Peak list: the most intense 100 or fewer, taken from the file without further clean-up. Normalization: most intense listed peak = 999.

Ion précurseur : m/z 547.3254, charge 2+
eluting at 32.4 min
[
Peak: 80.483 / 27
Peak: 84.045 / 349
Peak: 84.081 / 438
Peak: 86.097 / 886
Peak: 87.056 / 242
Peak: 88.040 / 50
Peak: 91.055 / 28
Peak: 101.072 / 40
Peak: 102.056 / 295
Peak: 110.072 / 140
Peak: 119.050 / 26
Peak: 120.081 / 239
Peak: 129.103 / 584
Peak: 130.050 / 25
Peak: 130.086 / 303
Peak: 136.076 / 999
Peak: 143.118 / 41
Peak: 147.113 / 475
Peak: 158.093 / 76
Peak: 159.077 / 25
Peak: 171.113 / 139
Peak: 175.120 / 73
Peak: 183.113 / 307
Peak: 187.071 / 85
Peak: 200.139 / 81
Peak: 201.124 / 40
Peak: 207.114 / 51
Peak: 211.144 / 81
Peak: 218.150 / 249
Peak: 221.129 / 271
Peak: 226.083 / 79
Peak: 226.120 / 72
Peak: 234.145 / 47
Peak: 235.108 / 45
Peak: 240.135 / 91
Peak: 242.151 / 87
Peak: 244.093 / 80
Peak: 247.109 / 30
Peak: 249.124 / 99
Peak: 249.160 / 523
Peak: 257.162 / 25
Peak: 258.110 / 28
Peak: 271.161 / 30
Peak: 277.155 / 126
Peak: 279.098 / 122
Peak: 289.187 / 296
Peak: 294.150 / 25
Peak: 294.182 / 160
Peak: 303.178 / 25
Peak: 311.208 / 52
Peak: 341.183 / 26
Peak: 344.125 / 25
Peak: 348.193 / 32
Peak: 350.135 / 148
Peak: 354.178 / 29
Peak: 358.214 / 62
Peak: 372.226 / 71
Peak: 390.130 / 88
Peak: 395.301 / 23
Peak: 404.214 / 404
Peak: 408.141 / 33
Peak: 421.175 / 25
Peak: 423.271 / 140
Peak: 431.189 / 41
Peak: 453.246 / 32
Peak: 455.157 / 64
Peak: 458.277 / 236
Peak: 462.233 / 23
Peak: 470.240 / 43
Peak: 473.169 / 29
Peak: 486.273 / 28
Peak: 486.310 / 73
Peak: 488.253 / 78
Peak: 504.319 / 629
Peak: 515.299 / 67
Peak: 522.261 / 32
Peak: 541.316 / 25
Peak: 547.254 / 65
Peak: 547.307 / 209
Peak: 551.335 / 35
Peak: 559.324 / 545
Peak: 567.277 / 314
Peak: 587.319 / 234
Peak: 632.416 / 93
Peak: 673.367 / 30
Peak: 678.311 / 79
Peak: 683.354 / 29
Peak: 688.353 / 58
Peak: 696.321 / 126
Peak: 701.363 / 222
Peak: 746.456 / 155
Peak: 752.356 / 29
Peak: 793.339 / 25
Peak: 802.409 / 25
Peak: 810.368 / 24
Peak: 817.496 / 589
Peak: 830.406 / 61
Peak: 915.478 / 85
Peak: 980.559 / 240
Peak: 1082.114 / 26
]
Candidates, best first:
  LYANKPLFK	99%
Molecular formula: C54H84N12O12
Calculated mass: 1092.6332 Da
Precursor error: +2.8 ppm
Matched intensity: 47%
Cleavages seen: 7 of 8
Residues the ladder does not order: P6-L7
Peak assignments: 136.076 (immonium Y), 86.097 (immonium L/I), 504.319 (y4), 817.496 (y7), 129.103 (y1-H2O), 249.160 (a2), 147.113 (y1), 84.081 (immonium K-NH3), 130.086 (y1-NH3), 87.056 (immonium N), 980.559 (y8), 120.081 (immonium F), 294.182 (y2), 746.456 (y6), 277.155 (b2), 632.416 (y5), 486.310 (y4-H2O), 358.214 (int PLF), 348.193 (b3), 462.233 (b4)

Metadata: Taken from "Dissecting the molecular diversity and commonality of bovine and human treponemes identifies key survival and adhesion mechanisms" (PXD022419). Sample conditions: organism: Treponema phagedenis; material: cell pellet. The peptides result from digestion with trypsin. The instrument was Q Exactive.